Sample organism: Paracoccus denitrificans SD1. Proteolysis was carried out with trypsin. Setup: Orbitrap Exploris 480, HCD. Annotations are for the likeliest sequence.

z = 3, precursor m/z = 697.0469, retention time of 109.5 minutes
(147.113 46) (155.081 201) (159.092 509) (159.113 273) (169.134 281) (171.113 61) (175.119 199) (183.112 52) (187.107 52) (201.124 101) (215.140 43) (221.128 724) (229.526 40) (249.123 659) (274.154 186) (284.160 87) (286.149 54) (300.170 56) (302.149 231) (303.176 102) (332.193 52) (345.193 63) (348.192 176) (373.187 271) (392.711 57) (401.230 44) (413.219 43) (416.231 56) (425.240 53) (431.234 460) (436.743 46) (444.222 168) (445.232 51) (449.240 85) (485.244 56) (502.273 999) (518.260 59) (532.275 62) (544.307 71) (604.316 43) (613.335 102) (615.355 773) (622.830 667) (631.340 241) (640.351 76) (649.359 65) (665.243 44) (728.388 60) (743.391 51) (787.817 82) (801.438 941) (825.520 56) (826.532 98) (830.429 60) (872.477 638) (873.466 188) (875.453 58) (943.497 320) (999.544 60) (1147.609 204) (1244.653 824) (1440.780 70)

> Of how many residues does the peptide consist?
19 residues long.

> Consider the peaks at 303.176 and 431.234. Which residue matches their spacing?
The difference is 128.058, which corresponds to glutamine (Q), residue mass 128.059.

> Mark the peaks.
175.119	y1 +R
303.176	y2 +Q
431.234	y3 +Q
502.273	y4 +A
615.355	y5 +L
801.438	y6 +W
401.230	y6^2+
872.477	y7 +A
436.743	y7^2+
943.497	y8 +A
1147.609	y10 +GF
1244.653	y11 +P
622.830	y11^2+
1440.780	y13 +PV
249.123	b2 +TF
348.192	b3 +V
449.240	b4 +T
649.359	b6 +LS
999.544	b10
286.149	y2-NH3
485.244	y4-NH3
392.711	y6-NH3^2+
544.307	b5-H2O
631.340	b6-H2O
728.388	b7-H2O
221.128	a2
155.081	int. PG
183.112	int. VT-H2O
201.124	int. VT
215.140	int. TL
284.160	int. SPV
300.170	int. WL
302.149	int. PGF
373.187	int. PGFA
444.222	int. PGFAA
159.092	Imm-W

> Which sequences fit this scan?
TFVTLSPVPGFAAWLAQQR
Confidence: 99%

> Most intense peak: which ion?
The signal at m/z 502.273 is annotated y4: the last 4 residues (AQQR), charge 1+.

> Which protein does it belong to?
Malonyl-CoA decarboxylase (Pden_1720, A1B2S3), residues 308 to 326.

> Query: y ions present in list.
y1, y2, y3, y4, y5, y6, y7, y8, y10, y11 and y13.

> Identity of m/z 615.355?
m/z: 615.355 | Ion: y5 | Description: the last 5 residues (LAQQR), charge 1+